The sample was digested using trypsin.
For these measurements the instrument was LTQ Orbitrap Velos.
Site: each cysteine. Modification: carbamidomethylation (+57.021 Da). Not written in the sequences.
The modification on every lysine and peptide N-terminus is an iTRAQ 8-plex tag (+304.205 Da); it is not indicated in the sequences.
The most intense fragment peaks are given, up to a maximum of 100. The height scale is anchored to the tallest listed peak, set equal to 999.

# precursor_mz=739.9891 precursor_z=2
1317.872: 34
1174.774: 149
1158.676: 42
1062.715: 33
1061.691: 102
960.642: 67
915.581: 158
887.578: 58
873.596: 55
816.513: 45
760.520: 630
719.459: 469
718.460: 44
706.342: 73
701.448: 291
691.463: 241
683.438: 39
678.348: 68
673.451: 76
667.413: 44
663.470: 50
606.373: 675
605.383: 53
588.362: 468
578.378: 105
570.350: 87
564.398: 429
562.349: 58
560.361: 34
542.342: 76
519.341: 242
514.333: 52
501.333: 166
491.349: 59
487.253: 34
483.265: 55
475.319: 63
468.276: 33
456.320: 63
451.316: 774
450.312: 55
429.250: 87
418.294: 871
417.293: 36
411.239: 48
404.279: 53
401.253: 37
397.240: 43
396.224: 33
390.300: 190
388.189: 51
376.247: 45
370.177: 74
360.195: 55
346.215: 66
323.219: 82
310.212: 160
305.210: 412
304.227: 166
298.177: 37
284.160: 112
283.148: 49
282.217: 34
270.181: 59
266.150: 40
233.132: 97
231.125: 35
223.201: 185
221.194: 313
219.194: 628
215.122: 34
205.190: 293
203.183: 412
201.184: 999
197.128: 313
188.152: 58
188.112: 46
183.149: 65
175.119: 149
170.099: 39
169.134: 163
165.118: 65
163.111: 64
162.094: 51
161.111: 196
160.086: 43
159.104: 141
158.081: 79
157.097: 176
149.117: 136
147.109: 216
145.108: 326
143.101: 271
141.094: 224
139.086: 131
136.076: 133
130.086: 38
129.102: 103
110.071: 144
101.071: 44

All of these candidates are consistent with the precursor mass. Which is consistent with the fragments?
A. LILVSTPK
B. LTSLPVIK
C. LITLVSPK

LTSLPVIK (B). In terms of matched b and y ions, the counts are 3 for A, 13 for B and 3 for C.

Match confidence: confident, 99%
Assignments:
int. SLP	298.18
whole tag	305.21
int. LPV	310.21
a1	390.30
int. SLPV	397.24
b1	418.29
y1	451.32
a2	491.35
b2-H2O	501.33
b2	519.34
y2	564.40
a3	578.38
b3-H2O	588.36
b3	606.37
y3	663.47
a4	691.46
b4-H2O	701.45
b4	719.46
y4	760.52
b5	816.51
y5	873.60
a6	887.58
b6	915.58
y6	960.64
y7	1061.69